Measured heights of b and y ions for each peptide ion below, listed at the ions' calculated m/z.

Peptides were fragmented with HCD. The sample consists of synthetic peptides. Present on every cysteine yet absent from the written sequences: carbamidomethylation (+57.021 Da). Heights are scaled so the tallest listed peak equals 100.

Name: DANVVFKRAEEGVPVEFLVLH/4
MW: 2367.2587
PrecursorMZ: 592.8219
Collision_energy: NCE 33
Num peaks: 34
156.077 100 y1
187.071 10 b2
241.160 5 y4²⁺
269.161 69 y2
301.114 48 b3
314.694 9 y5²⁺
368.229 44 y3
379.216 1 y6²⁺
400.183 46 b4
439.558 1 b12³⁺
477.276 22 y8²⁺
481.313 32 y4
499.251 18 b5
501.280 1 b9²⁺
565.801 4 b10²⁺
628.382 36 y5
630.323 3 b11²⁺
646.320 4 b6
658.833 31 b12²⁺
708.367 80 b13²⁺
719.882 1 y13²⁺
756.894 14 b14²⁺
757.424 40 y6
797.933 1 y14²⁺
806.428 14 b15²⁺
856.493 5 y7
870.949 10 b16²⁺
930.516 1 b8
944.484 2 b17²⁺
953.545 3 y8
1130.595 1 b10
1259.638 1 b11
1316.659 1 b12
1415.728 1 b13

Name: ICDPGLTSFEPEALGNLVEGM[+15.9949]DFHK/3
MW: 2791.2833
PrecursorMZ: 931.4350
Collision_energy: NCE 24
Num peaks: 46
147.113 2 y1
274.122 44 b2
284.172 3 y2
375.666 1 y6²⁺
389.149 65 b3
431.240 4 y3
440.187 1 y7²⁺
486.202 2 b4
489.721 2 y8²⁺
543.223 7 b5
546.263 4 y9²⁺
546.267 4 y4
603.285 4 y10²⁺
631.795 6 y11²⁺
656.307 30 b6
688.337 4 y12²⁺
693.302 1 y5
723.856 2 y13²⁺
750.324 13 y6
757.355 15 b7
836.904 30 y15²⁺
844.387 3 b8
879.367 20 y7
901.425 8 y16²⁺
974.959 9 y17²⁺
978.435 16 y8
991.455 5 b9
1018.475 20 y18²⁺
1068.999 41 y19²⁺
1091.519 5 y9
1120.498 11 b10
1125.541 6 y20²⁺
1154.052 9 y21²⁺
1202.578 100 y22²⁺
1205.562 5 y10
1260.092 45 y23²⁺
1262.583 13 y11
1340.107 4 y24²⁺
1346.593 1 b12
1375.667 4 y12
1417.630 2 b13
1446.705 3 y13
1530.714 1 b14
1587.736 1 b15
1672.800 8 y15
1801.843 1 y16

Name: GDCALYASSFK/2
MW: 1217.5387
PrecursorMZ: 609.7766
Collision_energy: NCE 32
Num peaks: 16
147.113 25 y1
173.056 16 b2
294.181 22 y2
333.086 40 b3
351.676 2 y6²⁺
381.213 21 y3
404.123 20 b4
468.245 39 y4
517.208 11 b5
523.752 3 y9²⁺
539.282 54 y5
680.271 2 b6
702.346 100 y6
815.430 66 y7
886.467 43 y8
1046.498 7 y9

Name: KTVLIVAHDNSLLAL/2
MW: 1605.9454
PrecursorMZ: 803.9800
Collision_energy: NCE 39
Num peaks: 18
132.102 96 y1
203.139 95 y2
230.150 75 b2
329.218 51 b3
431.779 19 b8²⁺
442.302 73 b4
489.293 70 b9²⁺
546.314 100 b10²⁺
555.386 71 b5
589.830 99 b11²⁺
646.372 9 b12²⁺
654.455 56 b6
725.492 58 b7
862.551 34 b8
977.578 28 b9
1091.621 18 b10
1178.653 45 b11
1291.737 13 b12

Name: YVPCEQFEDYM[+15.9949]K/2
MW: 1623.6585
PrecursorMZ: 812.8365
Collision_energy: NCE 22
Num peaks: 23
147.113 1 y1
263.139 4 b2
294.148 1 y2
360.192 1 b3
457.212 1 y3
520.222 1 b4
572.238 1 y4
633.244 1 y9²⁺
649.265 1 b5
681.771 100 y10²⁺
701.281 1 y5
731.305 1 y11²⁺
777.324 1 b6
848.349 1 y6
924.392 1 b7
976.408 1 y7
1053.435 1 b8
1105.451 1 y8
1168.462 1 b9
1265.481 1 y9
1331.525 1 b10
1362.534 9 y10
1478.560 1 b11